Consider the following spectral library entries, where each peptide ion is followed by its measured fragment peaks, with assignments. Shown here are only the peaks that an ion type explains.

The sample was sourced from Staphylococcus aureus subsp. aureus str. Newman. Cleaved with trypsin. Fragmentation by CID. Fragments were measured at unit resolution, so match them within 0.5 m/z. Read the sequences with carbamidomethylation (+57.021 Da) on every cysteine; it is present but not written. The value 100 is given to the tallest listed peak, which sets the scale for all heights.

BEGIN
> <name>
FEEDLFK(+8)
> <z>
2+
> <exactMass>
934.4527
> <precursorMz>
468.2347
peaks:
> mz = 155.14 | intensity = 2 | ann = y1
> mz = 249.09 | intensity = 31 | ann = a2
> mz = 277.07 | intensity = 24 | ann = b2
> mz = 302.15 | intensity = 3 | ann = y2
> mz = 406.12 | intensity = 5 | ann = b3
> mz = 415.29 | intensity = 6 | ann = y3
> mz = 459.13 | intensity = 18 | ann = prec-H2O^2+
> mz = 512.34 | intensity = 4 | ann = y4-H2O
> mz = 521.35 | intensity = 3 | ann = b4
> mz = 530.31 | intensity = 7 | ann = y4
> mz = 634.36 | intensity = 2 | ann = b5
> mz = 641.39 | intensity = 3 | ann = y5-H2O
> mz = 659.38 | intensity = 100 | ann = y5
> mz = 770.43 | intensity = 2 | ann = y6-H2O
> mz = 781.36 | intensity = 3 | ann = b6
> mz = 788.49 | intensity = 19 | ann = y6
END
Chance of being right: 99%